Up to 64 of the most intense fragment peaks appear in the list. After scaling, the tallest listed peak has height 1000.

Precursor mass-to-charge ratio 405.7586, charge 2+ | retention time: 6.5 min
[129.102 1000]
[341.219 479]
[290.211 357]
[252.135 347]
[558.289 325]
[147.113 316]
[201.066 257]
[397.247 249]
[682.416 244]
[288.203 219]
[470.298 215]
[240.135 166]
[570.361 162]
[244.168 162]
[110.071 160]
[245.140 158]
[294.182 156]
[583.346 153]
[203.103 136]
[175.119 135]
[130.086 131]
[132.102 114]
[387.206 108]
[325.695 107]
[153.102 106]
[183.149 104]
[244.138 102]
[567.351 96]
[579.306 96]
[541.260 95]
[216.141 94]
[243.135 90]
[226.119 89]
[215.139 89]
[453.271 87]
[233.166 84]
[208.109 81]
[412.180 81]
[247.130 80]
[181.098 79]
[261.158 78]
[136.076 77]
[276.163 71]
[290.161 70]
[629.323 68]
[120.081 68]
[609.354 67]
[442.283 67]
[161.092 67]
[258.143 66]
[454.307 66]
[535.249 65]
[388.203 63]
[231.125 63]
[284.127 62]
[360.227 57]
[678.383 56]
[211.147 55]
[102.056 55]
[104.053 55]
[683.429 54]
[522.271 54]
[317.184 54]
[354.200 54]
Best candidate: KVELPPK
How sure: almost certain, 99%
Chemical formula: C38H67N9O10 | Theoretical neutral mass: 809.5011 Da | Intensity explained: 37% | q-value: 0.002 | Peptide ends: one end was not made by the enzyme | Stretches of unproven order: none
Fragment annotation:
[129.102 1000] [y1-H2O+]
[341.219 479] [y3+]
[290.211 357] [?]
[252.135 347] [?]
[558.289 325] [?]
[147.113 316] [y1+]
[201.066 257] [?]
[397.247 249] [p-NH3++]
[682.416 244] [y6+]
[288.203 219] [?]
[470.298 215] [b4+]
[240.135 166] [?]
[570.361 162] [?]
[244.168 162] [y2+]
[110.071 160] [?]
[245.140 158] [?]
[294.182 156] [?]
[583.346 153] [y5+]
[203.103 136] [?]
[175.119 135] [?]
[130.086 131] [y1-NH3+]
[132.102 114] [?]
[387.206 108] [?]
[325.695 107] [?]
[153.102 106] [?]
[183.149 104] [?]
[244.138 102] [?]
[567.351 96] [b5+]
[579.306 96] [?]
[541.260 95] [?]
[216.141 94] [?]
[243.135 90] [?]
[226.119 89] [?]
[215.139 89] [?]
[453.271 87] [b4-NH3+]
[233.166 84] [?]
[208.109 81] [?]
[412.180 81] [?]
[247.130 80] [?]
[181.098 79] [?]
[261.158 78] [?]
[136.076 77] [?]
[276.163 71] [?]
[290.161 70] [?]
[629.323 68] [?]
[120.081 68] [?]
[609.354 67] [?]
[442.283 67] [?]
[161.092 67] [?]
[258.143 66] [?]
[454.307 66] [y4+]
[535.249 65] [?]
[388.203 63] [?]
[231.125 63] [?]
[284.127 62] [?]
[360.227 57] [?]
[678.383 56] [?]
[211.147 55] [b2-NH3+]
[102.056 55] [immonium E]
[104.053 55] [?]
[683.429 54] [?]
[522.271 54] [?]
[317.184 54] [?]
[354.200 54] [?]

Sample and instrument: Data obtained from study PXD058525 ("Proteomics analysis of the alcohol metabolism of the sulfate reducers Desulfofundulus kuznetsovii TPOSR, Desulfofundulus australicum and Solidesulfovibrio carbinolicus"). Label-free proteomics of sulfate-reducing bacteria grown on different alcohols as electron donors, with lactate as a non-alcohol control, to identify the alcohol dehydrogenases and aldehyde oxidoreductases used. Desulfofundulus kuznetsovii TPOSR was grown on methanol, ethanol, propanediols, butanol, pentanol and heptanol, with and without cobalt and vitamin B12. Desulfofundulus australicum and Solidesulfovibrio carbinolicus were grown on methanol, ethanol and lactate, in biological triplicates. The proteins underwent trypsin digestion. Instrument and fragmentation method: Orbitrap Exploris 480, HCD.